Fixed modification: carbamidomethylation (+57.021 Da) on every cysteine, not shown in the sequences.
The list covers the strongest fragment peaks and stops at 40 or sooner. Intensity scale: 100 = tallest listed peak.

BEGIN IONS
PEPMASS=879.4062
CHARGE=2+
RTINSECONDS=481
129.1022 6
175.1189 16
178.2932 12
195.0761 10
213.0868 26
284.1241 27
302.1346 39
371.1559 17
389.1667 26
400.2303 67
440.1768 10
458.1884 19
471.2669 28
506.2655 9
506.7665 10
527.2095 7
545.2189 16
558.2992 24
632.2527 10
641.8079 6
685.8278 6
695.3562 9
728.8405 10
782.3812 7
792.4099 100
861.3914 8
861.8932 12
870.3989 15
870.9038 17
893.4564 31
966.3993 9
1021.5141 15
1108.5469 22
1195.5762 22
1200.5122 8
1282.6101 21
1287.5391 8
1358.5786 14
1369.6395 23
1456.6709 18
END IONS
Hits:
1) [Acetyl]-STASSSSSQTPHSAPQR	firm
Mods: acetylation on the N-terminus
Molecular formula: C69H112N24O30
Calculated monoisotopic mass: 1756.7976 Da
Precursor mass error: +0.1 ppm
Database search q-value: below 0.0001
Protein match: Glucocorticoid-induced transcript 1 protein (Glcci1, Q8K3I9)
Protein's organism: Mus musculus
What each peak is: {"y1+": 175.1189, "y3+": 400.2303, "y4+": 471.2669, "y5+": 558.2992, "y6+": 695.3562, "y7+": 792.4099, "y8+": 893.4564, "y9+": 1021.5141, "y10+": 1108.5469, "y11+": 1195.5762, "y12+": 1282.6101, "y12++": 641.8079, "y13+": 1369.6395, "y14+": 1456.6709, "y14++": 728.8405, "b3+": 302.1346, "b4+": 389.1667, "b10+": 966.3993, "b12+": 1200.5122, "b13+": 1287.5391, "b14+": 1358.5786, "b2-H2O+": 213.0868, "b3-H2O+": 284.1241, "b4-H2O+": 371.1559, "b5-H2O+": 458.1884, "b6-H2O+": 545.2189, "b7-H2O+": 632.2527, "parent-H2O++": 870.3989, "parent-H2O++ M+1": 870.9038}

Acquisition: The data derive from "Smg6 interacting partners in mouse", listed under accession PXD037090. The sample is from Mus musculus. Recorded for this sample: material: chromatoid body from testis; genotype: control (Smg6 floxed, Ngn3-Cre negative); extract: DDX4 immunoprecipitation (chromatoid body isolation). Proteins were subjected to digestion with trypsin. How were the spectra acquired? On LTQ Orbitrap Elite, using HCD.